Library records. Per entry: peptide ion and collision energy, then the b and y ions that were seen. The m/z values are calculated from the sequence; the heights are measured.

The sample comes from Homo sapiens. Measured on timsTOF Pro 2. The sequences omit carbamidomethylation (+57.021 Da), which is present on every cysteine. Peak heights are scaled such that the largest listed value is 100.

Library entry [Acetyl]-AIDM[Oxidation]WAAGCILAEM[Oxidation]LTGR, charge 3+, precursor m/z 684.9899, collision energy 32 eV
- 453.7393 72 [y8^2+]
- 510.2813 100 [y9^2+]
- 793.3873 50 [y7]
- 906.4713 100 [y8]
- 1019.5554 95 [y9]
- 1034.4070 43 [b9]
- 1147.4911 63 [b10]

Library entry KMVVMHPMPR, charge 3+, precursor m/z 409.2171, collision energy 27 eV
- 250.6361 57 [y4^2+]
- 272.1717 55 [y2]
- 319.1656 44 [y5^2+]
- 359.2112 19 [b3]
- 403.2122 28 [y3]
- 434.2200 57 [y7^2+]
- 458.2795 26 [b4]
- 483.7542 42 [y8^2+]
- 500.2650 100 [y4]
- 549.2745 45 [y9^2+]
- 637.3239 32 [y5]
- 726.3790 55 [b6]
- 768.3644 92 [y6]
- 867.4328 55 [y7]
- 966.5012 4 [y8]

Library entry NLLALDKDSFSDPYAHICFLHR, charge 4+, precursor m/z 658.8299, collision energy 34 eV
- 228.1343 19 [b2]
- 312.1779 9 [y2]
- 341.2183 4 [b3]
- 425.2619 14 [y3]
- 485.7638 18 [b9^2+]
- 491.7556 23 [y7^2+]
- 525.3395 11 [b5]
- 527.2742 30 [y8^2+]
- 572.3303 15 [y4]
- 608.8058 11 [y9^2+]
- 640.3665 13 [b6]
- 657.3322 100 [y10^2+]
- 714.8457 14 [y11^2+]
- 732.3610 33 [y5]
- 758.3617 38 [y12^2+]
- 831.8959 9 [y13^2+]
- 845.4451 40 [y6]
- 875.4119 15 [y14^2+]
- 883.4883 6 [b8]
- 932.9254 25 [y15^2+]
- 970.5204 4 [b9]
- 982.5040 3 [y7]
- 996.9729 17 [y16^2+]
- 1053.5411 7 [y8]
- 1054.4863 20 [y17^2+]
- 1216.6044 14 [y9]
- 1313.6572 10 [y10]

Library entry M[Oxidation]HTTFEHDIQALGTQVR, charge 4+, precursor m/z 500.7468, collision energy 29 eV
- 285.1016 59 [b2]
- 402.2459 46 [y3]
- 450.6871 73 [b7^2+]
- 487.1970 77 [b4]
- 503.2936 73 [y4]
- 508.2005 58 [b8^2+]
- 560.3151 58 [y5]
- 564.7426 53 [b9^2+]
- 628.7719 82 [b10^2+]
- 664.2904 45 [b11^2+]
- 673.3992 77 [y6]
- 744.4363 20 [y7]
- 749.3432 6 [b13^2+]
- 763.3080 100 [b6]
- 1128.4779 51 [b9]

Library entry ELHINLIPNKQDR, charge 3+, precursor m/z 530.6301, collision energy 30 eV
- 290.1459 1 [y2]
- 304.1635 3 [b5^2+]
- 330.6748 4 [y5^2+]
- 360.7056 2 [b6^2+]
- 379.2012 15 [y6^2+]
- 380.1928 7 [b3]
- 418.2045 6 [y3]
- 435.7432 3 [y7^2+]
- 492.2853 2 [y8^2+]
- 493.2769 3 [b4]
- 546.2994 8 [y4]
- 549.3067 2 [y9^2+]
- 605.8488 5 [y10^2+]
- 607.3198 23 [b5]
- 650.8723 5 [b11^2+]
- 660.3423 9 [y5]
- 674.3782 7 [y11^2+]
- 708.3857 1 [b12^2+]
- 720.4039 28 [b6]
- 757.3951 100 [y6]
- 833.4880 6 [b7]
- 870.4792 2 [y7]
- 983.5632 1 [y8]
- 1044.5836 1 [b9]
- 1097.6062 2 [y9]

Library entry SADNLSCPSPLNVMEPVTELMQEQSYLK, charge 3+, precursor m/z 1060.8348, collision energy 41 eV
- 260.1969 37 [y2]
- 388.1463 81 [b4]
- 423.2602 9 [y3]
- 501.2303 78 [b5]
- 510.2922 34 [y4]
- 588.2624 50 [b6]
- 748.2930 53 [b7]
- 783.3976 45 [y13^2+]
- 845.3458 81 [b8]
- 847.9189 7 [y14^2+]
- 895.4520 100 [y7]
- 1026.4924 36 [y8]
- 1125.0632 75 [y19^2+]
- 1139.5765 27 [y9]
- 1565.7880 19 [y13]

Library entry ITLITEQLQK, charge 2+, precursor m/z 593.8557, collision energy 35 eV
- 275.1714 31 [y2]
- 328.2231 27 [b3]
- 516.3140 18 [y4]
- 671.3974 21 [b6]
- 746.4043 62 [y6]
- 859.4883 100 [y7]
- 972.5724 39 [y8]
- 1073.6201 29 [y9]

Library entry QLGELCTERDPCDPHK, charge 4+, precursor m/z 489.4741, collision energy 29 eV
- 381.2245 31 [y3]
- 496.2514 100 [y4]
- 541.2980 52 [b5]
- 627.7802 72 [y10^2+]
- 650.3035 25 [b11^2+]
- 656.2820 56 [y5]
- 707.7955 38 [y11^2+]
- 753.3348 57 [y6]
- 764.3376 59 [y12^2+]
- 1153.5055 6 [y9]